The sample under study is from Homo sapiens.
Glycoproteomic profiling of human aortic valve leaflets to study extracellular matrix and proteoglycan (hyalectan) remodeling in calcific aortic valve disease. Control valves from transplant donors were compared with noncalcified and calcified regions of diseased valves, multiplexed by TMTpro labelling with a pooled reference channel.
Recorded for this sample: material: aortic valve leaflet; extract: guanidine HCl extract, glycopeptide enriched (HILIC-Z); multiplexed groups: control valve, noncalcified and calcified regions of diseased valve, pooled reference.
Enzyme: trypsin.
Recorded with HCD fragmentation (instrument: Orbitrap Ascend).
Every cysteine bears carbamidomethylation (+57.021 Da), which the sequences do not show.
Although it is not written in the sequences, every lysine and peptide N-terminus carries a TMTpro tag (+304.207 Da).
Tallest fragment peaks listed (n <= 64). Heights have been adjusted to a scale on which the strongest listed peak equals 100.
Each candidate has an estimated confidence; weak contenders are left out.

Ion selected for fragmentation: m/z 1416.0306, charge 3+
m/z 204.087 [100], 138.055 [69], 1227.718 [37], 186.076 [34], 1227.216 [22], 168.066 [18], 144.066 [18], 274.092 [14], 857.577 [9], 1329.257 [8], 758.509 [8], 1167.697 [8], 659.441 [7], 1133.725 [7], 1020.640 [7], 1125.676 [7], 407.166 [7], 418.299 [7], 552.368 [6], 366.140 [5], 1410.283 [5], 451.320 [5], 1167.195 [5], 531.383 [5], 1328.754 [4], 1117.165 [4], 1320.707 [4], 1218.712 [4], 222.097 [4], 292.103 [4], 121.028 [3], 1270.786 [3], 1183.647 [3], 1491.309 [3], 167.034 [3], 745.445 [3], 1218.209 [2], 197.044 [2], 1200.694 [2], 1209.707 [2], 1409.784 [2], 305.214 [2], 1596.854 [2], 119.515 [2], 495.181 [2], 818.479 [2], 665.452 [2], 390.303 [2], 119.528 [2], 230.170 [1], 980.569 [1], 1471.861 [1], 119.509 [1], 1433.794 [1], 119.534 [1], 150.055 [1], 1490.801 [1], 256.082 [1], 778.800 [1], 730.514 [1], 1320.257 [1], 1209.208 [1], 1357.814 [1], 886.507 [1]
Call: LLQVVYLHSNN(HexNAc6Hex3NeuAc1)ITK
Posterior probability: 90%
Modifications: an N-glycan of composition HexNAc6Hex3NeuAc1 on N11
Formula: C168[13C]14H299N29[15N]4O80
Share of listed intensity explained: 85%
Cleavages seen: 13 of 13
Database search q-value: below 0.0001
Source protein: Biglycan (BGN, P21810)
Precursor neutral mass: 4245.070 Da
Order not fixed by the main ion series: none
Fragment annotation:
y1	451.320
y2	552.368
y3	665.452
y6	980.569
b1	418.299
b2	531.383
b3	659.441
b4	758.509
b5	857.577
b6	1020.640
b7	1133.725
b8	1270.786
b9	1357.814
b10	1471.861
a1	390.303
a4	730.514
HexNAc fragment oxonium	138.055
HexNAc fragment oxonium	144.066
HexNAc-2H2O oxonium	168.066
HexNAc-H2O oxonium	186.076
HexNAc oxonium	204.087
NeuAc-H2O oxonium	274.092
NeuAc oxonium	292.103
HexHexNAc oxonium	366.140
Y1 3+	818.479
Y0 2+	1125.676
Y1 2+	1227.216
Y2 2+	1328.754
Y3 2+	1409.784
Y4 2+	1490.801
whole tag	305.214
Y1 2+ iso1	1227.718
Y2 2+ iso1	1329.257
Y3 2+ iso1	1410.283
Y4 2+ iso1	1491.309